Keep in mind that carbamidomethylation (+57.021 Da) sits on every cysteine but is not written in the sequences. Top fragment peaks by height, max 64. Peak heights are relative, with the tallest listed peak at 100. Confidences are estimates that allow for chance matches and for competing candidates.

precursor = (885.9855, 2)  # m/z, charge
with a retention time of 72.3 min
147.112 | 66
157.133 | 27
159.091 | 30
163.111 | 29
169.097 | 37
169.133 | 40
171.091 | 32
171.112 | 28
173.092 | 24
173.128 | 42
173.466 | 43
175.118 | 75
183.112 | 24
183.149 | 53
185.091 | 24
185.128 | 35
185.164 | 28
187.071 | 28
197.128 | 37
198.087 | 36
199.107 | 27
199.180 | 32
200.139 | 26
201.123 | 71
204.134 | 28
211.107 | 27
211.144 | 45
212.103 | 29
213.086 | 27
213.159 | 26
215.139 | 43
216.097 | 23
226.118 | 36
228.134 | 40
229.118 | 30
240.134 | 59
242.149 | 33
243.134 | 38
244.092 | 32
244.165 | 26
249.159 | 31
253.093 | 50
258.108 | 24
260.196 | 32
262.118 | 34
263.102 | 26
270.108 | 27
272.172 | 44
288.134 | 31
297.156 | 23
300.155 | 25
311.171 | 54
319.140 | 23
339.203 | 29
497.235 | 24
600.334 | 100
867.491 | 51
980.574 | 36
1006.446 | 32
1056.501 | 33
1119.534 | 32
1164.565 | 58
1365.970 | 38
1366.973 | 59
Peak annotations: 147.112 -> y1, 600.334 -> y5, 867.491 -> y8, 980.574 -> y9
Putative IDs:
* ESGLGTFVLGPIPIQDK (0.90)
Modified residues: none; Molecular formula: C81H131N19O25; Calculated mass: 1769.9564 Da; Bonds covered: 4 of 16; Neutral mass: 1769.956 Da; Stretches of unproven order: E1-V8, G10-I12, P13-D16

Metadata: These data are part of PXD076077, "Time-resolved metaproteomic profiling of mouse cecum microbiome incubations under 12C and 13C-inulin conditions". Proteins were proteolysed with trypsin. Fragmentation was carried out by HCD, with Orbitrap Fusion as the instrument.